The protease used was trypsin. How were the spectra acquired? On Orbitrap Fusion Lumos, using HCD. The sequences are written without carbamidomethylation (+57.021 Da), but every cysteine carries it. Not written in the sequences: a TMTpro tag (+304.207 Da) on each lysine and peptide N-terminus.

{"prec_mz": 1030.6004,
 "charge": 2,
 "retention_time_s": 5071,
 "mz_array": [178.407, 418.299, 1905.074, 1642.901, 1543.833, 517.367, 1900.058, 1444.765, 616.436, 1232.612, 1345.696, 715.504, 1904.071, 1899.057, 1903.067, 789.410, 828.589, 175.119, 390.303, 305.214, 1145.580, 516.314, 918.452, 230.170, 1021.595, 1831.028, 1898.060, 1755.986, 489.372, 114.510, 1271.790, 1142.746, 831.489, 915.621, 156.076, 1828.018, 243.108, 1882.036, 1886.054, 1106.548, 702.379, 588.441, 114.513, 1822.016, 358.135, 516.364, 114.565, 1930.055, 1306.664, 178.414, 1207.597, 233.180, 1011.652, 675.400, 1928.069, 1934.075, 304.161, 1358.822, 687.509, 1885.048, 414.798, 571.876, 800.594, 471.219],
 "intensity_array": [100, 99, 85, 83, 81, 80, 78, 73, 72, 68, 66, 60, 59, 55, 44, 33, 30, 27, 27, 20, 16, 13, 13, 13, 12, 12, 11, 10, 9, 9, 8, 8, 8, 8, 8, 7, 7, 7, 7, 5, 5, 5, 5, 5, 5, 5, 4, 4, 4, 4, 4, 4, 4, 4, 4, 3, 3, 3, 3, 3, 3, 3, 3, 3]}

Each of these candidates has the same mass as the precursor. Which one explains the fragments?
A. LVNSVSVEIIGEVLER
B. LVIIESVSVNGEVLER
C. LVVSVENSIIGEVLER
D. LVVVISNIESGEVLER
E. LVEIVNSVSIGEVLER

Option: D; peptide: LVVVISNIESGEVLER.

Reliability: confident, 99%
Fragment assignments: 175.119 y1, 304.161 y2, 516.314 y4, 702.379 y6, 789.410 y7, 918.452 y8, 1145.580 y10, 1232.612 y11, 1345.696 y12, 1444.765 y13, 1543.833 y14, 1642.901 y15, 418.299 b1, 517.367 b2, 616.436 b3, 715.504 b4, 828.589 b5, 915.621 b6, 1142.746 b8, 1271.790 b9, 1358.822 b10, 1011.652 b7-H2O, 390.303 a1, 489.372 a2, 588.441 a3, 687.509 a4, 800.594 a5, 1021.595 precursor-H2O++, 305.214 tag ion